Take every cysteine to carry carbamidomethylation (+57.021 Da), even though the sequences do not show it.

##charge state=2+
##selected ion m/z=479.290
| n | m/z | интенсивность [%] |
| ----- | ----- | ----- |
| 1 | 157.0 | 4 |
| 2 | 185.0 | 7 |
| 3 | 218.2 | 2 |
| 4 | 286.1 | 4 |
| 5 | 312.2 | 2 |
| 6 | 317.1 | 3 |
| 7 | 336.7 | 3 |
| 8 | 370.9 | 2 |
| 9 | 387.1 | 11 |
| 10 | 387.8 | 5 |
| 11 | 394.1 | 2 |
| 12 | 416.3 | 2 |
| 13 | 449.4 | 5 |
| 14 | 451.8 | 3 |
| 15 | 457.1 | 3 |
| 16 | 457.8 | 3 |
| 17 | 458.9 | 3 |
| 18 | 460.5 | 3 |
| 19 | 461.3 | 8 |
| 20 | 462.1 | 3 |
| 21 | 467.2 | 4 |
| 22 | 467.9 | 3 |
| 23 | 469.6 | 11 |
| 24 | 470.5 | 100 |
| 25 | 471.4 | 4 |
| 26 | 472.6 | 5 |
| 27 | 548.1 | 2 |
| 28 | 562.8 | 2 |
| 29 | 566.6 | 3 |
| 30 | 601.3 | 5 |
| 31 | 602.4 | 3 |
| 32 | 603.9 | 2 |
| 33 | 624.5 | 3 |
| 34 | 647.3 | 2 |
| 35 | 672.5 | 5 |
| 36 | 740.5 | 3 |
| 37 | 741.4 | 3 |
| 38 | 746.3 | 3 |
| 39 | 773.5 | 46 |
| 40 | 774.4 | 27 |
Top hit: AITANAVVAK, 99%
Modifications: none; Elemental formula: C42H76N12O13; Theoretical neutral mass: 956.5655 Da; Intensity explained: 71%; Backbone bonds with an ion: 6 of 9; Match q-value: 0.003; From protein: Pectinesterase inhibitor domain-containing protein (KP509_25G038100, A0A8T2RS40); Residues: 324-333; Protein's organism: Ceratopteris richardii; Cleavage: one end was not made by the enzyme; Order taken from the database: A1-I2, N5-A6, A9-K10
Interpreted peaks:
157.0: a2
185.0: b2
218.2: y2
286.1: b3
317.1: y3
387.1: y8²⁺
416.3: y4
470.5: parent-H2O²⁺
601.3: y6
624.5: b7-NH3
672.5: y7
740.5: b8
773.5: y8
774.4: y8 M+1

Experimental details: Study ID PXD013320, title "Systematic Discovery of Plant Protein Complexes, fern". Sample source (organism): Ceratopteris richardii. Conditions of this sample: run type: fraction series; material: frond extract; extract: native extract, size exclusion chromatography. The digest was prepared with trypsin. Instrument | Orbitrap Fusion. Fragment tolerance: 0.5 m/z.